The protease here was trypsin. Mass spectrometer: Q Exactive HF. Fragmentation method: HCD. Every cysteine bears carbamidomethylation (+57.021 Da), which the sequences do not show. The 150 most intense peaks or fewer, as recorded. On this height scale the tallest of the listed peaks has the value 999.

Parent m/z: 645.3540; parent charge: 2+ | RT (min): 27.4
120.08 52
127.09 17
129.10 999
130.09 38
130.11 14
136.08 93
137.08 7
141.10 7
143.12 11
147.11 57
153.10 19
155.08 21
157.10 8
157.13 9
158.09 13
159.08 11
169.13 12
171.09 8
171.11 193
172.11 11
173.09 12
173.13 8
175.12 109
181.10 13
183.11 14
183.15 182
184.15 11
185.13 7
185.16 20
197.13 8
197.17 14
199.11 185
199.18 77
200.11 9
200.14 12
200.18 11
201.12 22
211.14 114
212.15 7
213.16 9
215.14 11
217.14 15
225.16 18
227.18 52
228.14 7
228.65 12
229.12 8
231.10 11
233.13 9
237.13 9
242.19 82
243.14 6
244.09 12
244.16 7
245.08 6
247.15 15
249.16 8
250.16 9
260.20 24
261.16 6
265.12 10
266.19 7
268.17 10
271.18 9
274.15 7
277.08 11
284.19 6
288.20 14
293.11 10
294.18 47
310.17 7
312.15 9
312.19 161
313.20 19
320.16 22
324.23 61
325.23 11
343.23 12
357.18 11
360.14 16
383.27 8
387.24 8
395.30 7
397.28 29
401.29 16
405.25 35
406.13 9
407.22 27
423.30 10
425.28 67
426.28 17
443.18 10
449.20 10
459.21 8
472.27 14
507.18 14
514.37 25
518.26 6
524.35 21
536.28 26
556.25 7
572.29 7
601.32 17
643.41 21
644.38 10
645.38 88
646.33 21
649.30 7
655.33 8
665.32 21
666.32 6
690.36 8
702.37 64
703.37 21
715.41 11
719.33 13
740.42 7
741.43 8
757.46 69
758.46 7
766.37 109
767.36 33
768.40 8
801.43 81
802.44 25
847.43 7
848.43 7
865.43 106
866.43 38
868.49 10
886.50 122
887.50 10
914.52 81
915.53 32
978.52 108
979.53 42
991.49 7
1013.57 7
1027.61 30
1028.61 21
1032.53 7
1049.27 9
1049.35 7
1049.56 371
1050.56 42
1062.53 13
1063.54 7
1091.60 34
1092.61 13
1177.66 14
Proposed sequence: TPILVTEEM[Oxidation]IK, probability 99%
PTMs: oxidation on M9; Chemical formula: C57H100N12O19S; Matched intensity: 54%; Neutral mass: 1288.693 Da; Order taken from the database: T1-P2, E8-M9
Marked peaks:
* 147.11 = y(1)
* 260.20 = y(2)
* 536.28 = y(4)
* 665.32 = y(5)
* 766.37 = y(6)
* 865.43 = y(7)
* 978.52 = y(8)
* 1091.60 = y(9)
* 199.11 = b(2)
* 312.19 = b(3)
* 425.28 = b(4)
* 524.35 = b(5)
* 129.10 = y(1)-H2O
* 130.09 = y(1)-NH3
* 343.23 = y(3)-CH4SO
* 472.27 = y(4)-CH4SO
* 518.26 = y(4)-H2O
* 601.32 = y(5)-CH4SO
* 702.37 = y(6)-CH4SO
* 801.43 = y(7)-CH4SO
* 847.43 = y(7)-H2O
* 914.52 = y(8)-CH4SO
* 181.10 = b(2)-H2O
* 294.18 = b(3)-H2O
* 171.11 = a(2)
* 284.19 = a(3)
* 397.28 = a(4)
* 324.23 = internal PIL
* 360.14 = internal TEE
* 406.13 = internal EEM[Oxidation]
* 423.30 = internal PILV
* 459.21 = internal VTEE
* 507.18 = internal TEEM[Oxidation]
* 130.11 = y(1)-H2O isotope
* 172.11 = a(2) isotope
* 200.11 = b(2) isotope
* 313.20 = b(3) isotope
* 325.23 = internal PIL isotope
* 426.28 = b(4) isotope
* 666.32 = y(5) isotope
* 703.37 = y(6)-CH4SO isotope
* 802.44 = y(7)-CH4SO isotope
* 848.43 = y(7)-H2O isotope
* 866.43 = y(7) isotope
* 915.53 = y(8)-CH4SO isotope
* 979.53 = y(8) isotope
* 1092.61 = y(9) isotope
Likely interfering peptide: LKYENELLLR [z=2] - y(1) 175.12, b(2) 242.19, y(2) 288.20, y(3) 401.29, b(3) 405.25, y(4) 514.37, y(5) 643.41, y(6) 757.46, y(7) 886.50, y(8) 1049.56, y(9) 1177.66